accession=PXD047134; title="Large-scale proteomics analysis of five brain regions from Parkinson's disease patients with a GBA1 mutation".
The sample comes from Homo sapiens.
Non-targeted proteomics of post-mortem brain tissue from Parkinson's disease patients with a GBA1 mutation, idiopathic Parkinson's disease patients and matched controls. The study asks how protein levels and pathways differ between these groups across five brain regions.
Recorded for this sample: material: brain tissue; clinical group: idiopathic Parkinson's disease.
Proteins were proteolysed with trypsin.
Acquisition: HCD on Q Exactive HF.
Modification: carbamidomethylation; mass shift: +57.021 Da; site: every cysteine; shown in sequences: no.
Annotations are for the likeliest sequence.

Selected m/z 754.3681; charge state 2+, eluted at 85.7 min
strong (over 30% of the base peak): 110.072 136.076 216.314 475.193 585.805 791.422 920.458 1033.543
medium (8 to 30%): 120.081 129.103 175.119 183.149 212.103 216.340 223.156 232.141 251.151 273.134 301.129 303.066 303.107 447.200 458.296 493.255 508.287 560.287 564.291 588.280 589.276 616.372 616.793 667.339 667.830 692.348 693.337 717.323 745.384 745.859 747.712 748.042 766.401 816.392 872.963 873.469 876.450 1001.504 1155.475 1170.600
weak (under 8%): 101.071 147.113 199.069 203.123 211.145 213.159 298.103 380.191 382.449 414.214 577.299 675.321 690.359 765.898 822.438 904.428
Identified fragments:
175.119: y1+ +R
232.141: y2+ +G
493.255: y4+ +FN
564.291: y5+ +A
692.348: y6+ +Q
791.422: y7+ +V
920.458: y8+ +E
1033.543: y9+ +L
1170.600: y10+ +H
585.805: y10++
667.339: y11++ +Y
475.193: b4+
588.280: b5+ +L
717.323: b6+ +E
816.392: b7+ +V
675.321: y6-NH3+
577.299: y10-NH3++
447.200: a4+
560.287: a5+
745.859: precursor-NH3++
223.156: HL-CO internal
251.151: HL internal
273.134: YH-CO internal
301.129: YH internal
380.191: HLE internal
414.214: YHL internal
101.071: imm Q
110.072: imm H
120.081: imm F
136.076: imm Y
Suggested sequence: SSYHLEVQAFNGR
Reliability: 99%
Competing matches: none close
Modified residues: none | Chemical formula: C66H98N20O21 | Calculated mass: 1506.7215 Da | Precursor mass error: +0.1 ppm | Bond coverage: 10 of 12 | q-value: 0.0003 | From protein: Neural cell adhesion molecule L1 (L1CAM, P32004) | Location: 889-901 | Protein's organism: Homo sapiens | Peptide ends: one end was not made by the enzyme